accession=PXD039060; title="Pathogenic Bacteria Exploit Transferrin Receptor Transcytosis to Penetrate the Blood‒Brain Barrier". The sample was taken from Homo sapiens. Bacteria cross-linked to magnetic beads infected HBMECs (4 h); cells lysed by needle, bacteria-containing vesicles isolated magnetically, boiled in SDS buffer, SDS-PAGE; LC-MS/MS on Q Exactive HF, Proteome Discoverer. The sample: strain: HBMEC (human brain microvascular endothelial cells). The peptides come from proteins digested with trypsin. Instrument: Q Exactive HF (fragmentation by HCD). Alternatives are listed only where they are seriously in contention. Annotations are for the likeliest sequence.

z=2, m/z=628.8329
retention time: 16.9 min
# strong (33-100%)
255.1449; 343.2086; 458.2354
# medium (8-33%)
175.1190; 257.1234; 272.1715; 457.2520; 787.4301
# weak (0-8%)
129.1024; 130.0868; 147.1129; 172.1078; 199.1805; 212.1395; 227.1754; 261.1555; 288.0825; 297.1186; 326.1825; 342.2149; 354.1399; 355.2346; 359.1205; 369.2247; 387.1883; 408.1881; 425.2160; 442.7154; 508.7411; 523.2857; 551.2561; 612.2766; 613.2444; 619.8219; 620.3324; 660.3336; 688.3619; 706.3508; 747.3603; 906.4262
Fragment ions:
147.11	y_1
688.36	y_7
787.43	y_8
129.10	y_1-H2O
130.09	y_1-NH3
297.12	b_3-NH3
354.14	b_4-NH3
172.11	a_2
619.82	precursor-H2O++
620.33	precursor-NH3++
Candidate: QANGVVGNEAAVK
Assignment confidence: 0.90
Other candidates: none
Chemical formula: C52H89N17O19
Mass error: -0.6 ppm
Matched intensity: 13%
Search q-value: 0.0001
Source protein: Translocation protein SEC63 homolog (SEC63, Q9UGP8)
Residues: 551-563
Protein's organism: Homo sapiens
Neutral mass: 1255.651 Da
Order taken from the database: Q1-V5, G7-V12